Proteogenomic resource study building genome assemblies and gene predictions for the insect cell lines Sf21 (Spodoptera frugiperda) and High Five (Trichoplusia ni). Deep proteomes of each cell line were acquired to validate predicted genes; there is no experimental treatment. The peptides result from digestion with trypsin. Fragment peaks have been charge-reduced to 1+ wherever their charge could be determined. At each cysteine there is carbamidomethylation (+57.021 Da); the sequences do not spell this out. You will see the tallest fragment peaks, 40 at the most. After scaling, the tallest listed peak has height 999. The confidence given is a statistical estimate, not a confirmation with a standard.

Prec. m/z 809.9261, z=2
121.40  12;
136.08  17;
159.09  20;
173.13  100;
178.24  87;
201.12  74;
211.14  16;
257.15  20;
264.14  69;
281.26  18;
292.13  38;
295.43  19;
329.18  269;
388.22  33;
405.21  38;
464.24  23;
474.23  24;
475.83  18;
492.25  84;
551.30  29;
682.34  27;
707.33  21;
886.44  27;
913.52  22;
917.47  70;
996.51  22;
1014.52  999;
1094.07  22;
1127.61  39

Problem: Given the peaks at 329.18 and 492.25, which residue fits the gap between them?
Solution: The step is 163.07; tyrosine (Y) has residue mass 163.06 and matches it.

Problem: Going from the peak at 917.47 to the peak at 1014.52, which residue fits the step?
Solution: The spacing comes out at 97.05. That corresponds to proline (P), residue mass 97.05.

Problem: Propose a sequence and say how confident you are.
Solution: SIQYLPPIGWMWK [99%]

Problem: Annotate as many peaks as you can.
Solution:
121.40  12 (none);
136.08  17 (imm Y);
159.09  20 (imm W);
173.13  100 (a2);
178.24  87 (none);
201.12  74 (b2);
211.14  16 (internal LP);
257.15  20 (none);
264.14  69 (internal QY-CO);
281.26  18 (none);
292.13  38 (internal QY);
295.43  19 (none);
329.18  269 (b3);
388.22  33 (none);
405.21  38 (internal IQY);
464.24  23 (none);
474.23  24 (b4-H2O);
475.83  18 (none);
492.25  84 (b4);
551.30  29 (internal PPIGW);
682.34  27 (internal PPIGWM);
707.33  21 (y5);
886.44  27 (none);
913.52  22 (none);
917.47  70 (y7);
996.51  22 (none);
1014.52  999 (y8);
1094.07  22 (none);
1127.61  39 (y9)

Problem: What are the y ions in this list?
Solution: y5, y7, y8 and y9.

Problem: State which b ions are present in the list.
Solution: b2, b3 and b4.

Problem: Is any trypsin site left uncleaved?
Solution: Missed sites: 0.

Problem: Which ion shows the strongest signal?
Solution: Peak m/z 1014.52 -> y8: the last 8 residues (PPIGWMWK), charge 1+.